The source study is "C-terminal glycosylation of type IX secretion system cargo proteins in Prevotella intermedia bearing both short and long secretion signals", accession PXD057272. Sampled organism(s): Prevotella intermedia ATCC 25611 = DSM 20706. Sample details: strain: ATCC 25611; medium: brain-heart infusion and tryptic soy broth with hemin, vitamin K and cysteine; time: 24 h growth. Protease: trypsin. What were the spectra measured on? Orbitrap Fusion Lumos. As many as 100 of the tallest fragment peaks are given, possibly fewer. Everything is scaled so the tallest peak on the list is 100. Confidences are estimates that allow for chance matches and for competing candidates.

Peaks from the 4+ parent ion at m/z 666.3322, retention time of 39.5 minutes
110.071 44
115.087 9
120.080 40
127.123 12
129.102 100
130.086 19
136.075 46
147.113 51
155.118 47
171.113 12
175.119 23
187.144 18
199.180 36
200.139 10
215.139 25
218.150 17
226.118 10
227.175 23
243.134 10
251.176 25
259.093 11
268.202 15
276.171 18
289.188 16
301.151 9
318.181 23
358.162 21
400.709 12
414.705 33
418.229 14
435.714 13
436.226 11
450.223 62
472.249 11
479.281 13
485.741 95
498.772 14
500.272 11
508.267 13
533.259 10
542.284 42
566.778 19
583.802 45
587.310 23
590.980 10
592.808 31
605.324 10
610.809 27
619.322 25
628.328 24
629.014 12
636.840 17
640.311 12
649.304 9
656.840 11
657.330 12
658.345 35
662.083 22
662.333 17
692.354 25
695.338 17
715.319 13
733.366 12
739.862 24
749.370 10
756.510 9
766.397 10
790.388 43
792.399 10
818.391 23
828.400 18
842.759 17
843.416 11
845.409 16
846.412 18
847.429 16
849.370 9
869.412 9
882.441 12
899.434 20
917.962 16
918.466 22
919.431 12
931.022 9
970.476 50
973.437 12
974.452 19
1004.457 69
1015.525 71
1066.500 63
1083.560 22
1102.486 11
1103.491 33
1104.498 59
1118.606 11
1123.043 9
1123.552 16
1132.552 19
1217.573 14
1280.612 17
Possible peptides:
* HYREELAALTAQFKGEGLDDEAAK | very high
Modified residues: none
Chemical formula: C116H180N32O40
Theoretical neutral mass: 2661.3035 Da
Matched intensity: 58%
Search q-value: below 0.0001
Species: Prevotella intermedia
Fragment matches: y1-H2O = 129.102; b8++ = 485.741; y10 = 1004.457; b7++ = 450.223; y1 = 147.113; b8 = 970.476; immonium Y = 136.075; b10-H2O++ = 583.802; immonium H = 110.071; y15++ = 790.388; b9++ = 542.284; immonium F = 120.080; b6++ = 414.705; b10++ = 592.808; internal LT = 215.139; b11-H2O++ = 619.322; b12++ = 692.354; b11++ = 628.328; y14++ = 739.862; y8 = 818.391; y18++ M+1 = 918.466; p-NH3++++ = 662.083; b9 = 1083.560; b5++ = 358.162; b7 = 899.434; y11++ = 566.778; y1-NH3 = 130.086; y11 = 1132.552; b6 = 828.400; internal LT-CO = 187.144; internal FK = 276.171; p-NH3++++ M+1 = 662.333; y2 = 218.150; y13-H2O++ = 695.338; y3 = 289.188; b20++ M+1 = 1123.552; y18++ = 917.962; y4 = 418.229; b5 = 715.319; y17++ = 882.441; y12++ = 640.311; internal GL = 171.113; internal EE = 259.093; internal EL = 243.134; y5 = 533.259; y2-H2O = 200.139; b20++ = 1123.043; internal TAQ = 301.151